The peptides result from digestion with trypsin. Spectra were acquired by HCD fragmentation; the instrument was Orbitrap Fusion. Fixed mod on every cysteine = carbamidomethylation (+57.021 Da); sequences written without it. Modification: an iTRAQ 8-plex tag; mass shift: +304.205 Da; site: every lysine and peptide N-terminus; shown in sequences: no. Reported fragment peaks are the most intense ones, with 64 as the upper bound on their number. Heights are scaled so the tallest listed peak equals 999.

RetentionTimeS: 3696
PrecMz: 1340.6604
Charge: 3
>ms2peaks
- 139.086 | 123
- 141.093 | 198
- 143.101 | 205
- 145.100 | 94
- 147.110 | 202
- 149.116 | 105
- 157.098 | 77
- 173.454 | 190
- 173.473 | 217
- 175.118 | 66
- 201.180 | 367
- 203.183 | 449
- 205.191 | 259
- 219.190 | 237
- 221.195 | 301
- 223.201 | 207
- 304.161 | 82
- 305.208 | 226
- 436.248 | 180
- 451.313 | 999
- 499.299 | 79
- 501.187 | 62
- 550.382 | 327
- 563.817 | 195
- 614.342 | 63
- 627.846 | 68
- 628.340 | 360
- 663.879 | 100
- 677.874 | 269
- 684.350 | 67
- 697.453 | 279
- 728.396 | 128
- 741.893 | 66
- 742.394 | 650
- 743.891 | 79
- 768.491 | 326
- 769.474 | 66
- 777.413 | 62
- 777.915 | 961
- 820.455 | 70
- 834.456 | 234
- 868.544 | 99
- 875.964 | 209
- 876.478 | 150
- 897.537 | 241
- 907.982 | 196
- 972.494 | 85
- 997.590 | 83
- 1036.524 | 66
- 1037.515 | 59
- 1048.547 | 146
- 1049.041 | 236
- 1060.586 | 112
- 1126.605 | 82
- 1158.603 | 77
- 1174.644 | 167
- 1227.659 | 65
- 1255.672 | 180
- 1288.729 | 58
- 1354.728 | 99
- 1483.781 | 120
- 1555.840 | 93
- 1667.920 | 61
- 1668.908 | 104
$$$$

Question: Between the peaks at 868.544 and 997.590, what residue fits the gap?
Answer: The match is glutamate (E): gap 129.046, residue mass 129.043.

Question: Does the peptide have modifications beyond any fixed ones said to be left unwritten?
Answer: Yes, oxidation on M10.

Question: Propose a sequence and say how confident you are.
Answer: MKEEEVEALM[+15.9949]AGQEDSNGCINYEAFVK
Chance of being right: 99%
Other possibilities: -

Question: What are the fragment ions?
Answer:
  305.208 tag ion
  436.248 b1
  451.313 y1
  499.299 b3^2
  550.382 y2
  563.817 b4^2
  628.340 b5^2
  677.874 b6^2
  697.453 y3
  742.394 b7^2
  743.891 y10-18^2
  768.491 y4
  777.915 b8^2
  834.456 b9^2
  868.544 b2
  897.537 y5
  907.982 b10^2
  997.590 b3
  1060.586 y6
  1174.644 y7
  1255.672 b5
  1354.728 b6
  1483.781 b7
  1667.920 b9

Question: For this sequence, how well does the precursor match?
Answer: -3.4 ppm, based on a calculated m/z of 1340.6650.

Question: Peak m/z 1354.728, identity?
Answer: You are looking at b6 at m/z 1354.728, which corresponds to the first 6 residues (MKEEEV), charge 1+.

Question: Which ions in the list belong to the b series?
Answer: b1, b2, b3, b4, b5, b6, b7, b8, b9 and b10.

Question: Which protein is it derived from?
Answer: Myosin light chain 1/3, skeletal muscle isoform (A0A4X1UWV2), residues 286 to 312 (not unique: other genes encoding it, 15).